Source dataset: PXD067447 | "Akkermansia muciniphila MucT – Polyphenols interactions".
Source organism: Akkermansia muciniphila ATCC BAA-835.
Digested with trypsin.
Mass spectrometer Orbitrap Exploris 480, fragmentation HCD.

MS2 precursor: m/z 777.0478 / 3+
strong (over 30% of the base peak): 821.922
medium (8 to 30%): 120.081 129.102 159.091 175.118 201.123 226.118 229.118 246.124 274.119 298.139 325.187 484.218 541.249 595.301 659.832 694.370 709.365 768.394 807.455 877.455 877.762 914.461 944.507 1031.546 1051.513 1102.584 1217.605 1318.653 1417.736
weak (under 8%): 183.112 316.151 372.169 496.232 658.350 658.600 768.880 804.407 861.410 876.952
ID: EVSWGQPQVTDASHLVVFCAR
Confidence: 90%
Modified residues: none | Theoretical neutral mass: 2328.1321 Da | Precursor mass error: -4.5 ppm | Protein: Nitroreductase (Amuc_1440, B2UKY9) | Observed mass: 2328.122 Da
Assignments: 120.081 imm. F; 159.091 imm. W; 175.118 y1; 201.123 a2; 226.118 internal-QP; 229.118 b2; 246.124 internal-SW-CO; 274.119 internal-SW; 298.139 b3-H2O; 316.151 b3; 325.187 internal-PQV; 372.169 internal-WGQ; 484.218 b4-H2O; 496.232 y4; 595.301 y5; 659.832 y12 2+; 694.370 y6; 709.365 y13 2+; 807.455 y7; 821.922 y15 2+; 876.952 y16-H2O 2+; 914.461 y17 2+; 944.507 y8; 1031.546 y9; 1102.584 y10; 1217.605 y11; 1318.653 y12; 1417.736 y13